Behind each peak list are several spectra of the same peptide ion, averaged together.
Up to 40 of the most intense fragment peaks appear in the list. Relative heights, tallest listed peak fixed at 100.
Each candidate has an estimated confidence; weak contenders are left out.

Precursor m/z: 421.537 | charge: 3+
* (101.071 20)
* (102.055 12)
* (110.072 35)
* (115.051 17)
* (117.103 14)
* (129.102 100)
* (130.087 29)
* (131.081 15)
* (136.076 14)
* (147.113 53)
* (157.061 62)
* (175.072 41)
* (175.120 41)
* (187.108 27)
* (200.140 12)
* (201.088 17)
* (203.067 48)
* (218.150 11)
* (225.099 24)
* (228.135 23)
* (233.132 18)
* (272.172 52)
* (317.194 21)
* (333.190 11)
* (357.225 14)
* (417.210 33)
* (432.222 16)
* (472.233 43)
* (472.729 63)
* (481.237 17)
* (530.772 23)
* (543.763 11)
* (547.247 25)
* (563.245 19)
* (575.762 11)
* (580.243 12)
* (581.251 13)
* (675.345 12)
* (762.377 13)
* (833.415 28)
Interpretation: SDVQAAK(ox)DDAAR - confident, 99%
Elemental formula: C49H83N17O22; Order not shown by the fragments: S1-D2, A6-K7
Ions assigned:
175.12	y1
317.19	y3
432.22	y4
547.25	y5
762.38	y7
833.42	y8
417.21	y8^2
481.24	y9^2
530.77	y10^2
203.07	b2
472.23	y9-H2O^2
472.73	y9-NH3^2
175.07	a2
101.07	imm Q

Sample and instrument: Sample origin: Escherichia coli. Acquired with HCD fragmentation.